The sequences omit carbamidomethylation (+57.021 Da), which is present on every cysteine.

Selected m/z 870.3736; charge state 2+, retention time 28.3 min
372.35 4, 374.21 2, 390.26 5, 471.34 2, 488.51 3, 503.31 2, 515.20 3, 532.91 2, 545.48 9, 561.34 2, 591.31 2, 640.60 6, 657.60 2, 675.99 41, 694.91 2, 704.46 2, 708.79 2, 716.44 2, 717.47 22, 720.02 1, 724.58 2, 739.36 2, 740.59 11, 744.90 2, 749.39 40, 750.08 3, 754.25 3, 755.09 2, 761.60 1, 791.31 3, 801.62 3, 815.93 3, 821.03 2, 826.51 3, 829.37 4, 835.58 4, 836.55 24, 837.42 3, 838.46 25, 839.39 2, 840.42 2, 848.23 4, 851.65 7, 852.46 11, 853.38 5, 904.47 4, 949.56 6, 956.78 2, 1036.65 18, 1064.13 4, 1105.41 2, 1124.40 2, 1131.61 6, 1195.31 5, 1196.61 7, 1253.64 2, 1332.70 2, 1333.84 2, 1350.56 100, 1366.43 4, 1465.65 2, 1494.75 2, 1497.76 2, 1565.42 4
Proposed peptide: LEM(+15.99)PGCSLCMGNQAR
Confidence: very high
Modified residues: oxidation on M3 | Formula: C67H114N22O24S4 | Monoisotopic mass: 1738.7259 Da | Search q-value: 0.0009 | Precursor neutral mass: 1738.733 Da
Fragment annotation: 372.35 [b3-H2O]; 390.26 [b3]; 488.51 [y4]; 545.48 [y5]; 675.99 [y12++]; 740.59 [y13-H2O++]; 749.39 [y13++]; 791.31 [b7]; 836.55 [y7]; 837.42 [y7 M+1]; 904.47 [b8]; 949.56 [y8]; 1036.65 [y9]; 1196.61 [y10]; 1253.64 [y11]; 1332.70 [y12-H2O]; 1350.56 [y12]; 1366.43 [b12]; 1494.75 [b13]

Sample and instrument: Sample conditions: organism: Thraustochytrium sp; strain: ATCC 26185; material: cells; treatment: NaCl 0 g/L. Cleaved with trypsin. The experiment used CID for fragmentation. Fragment m/z values are accurate only to about 0.5.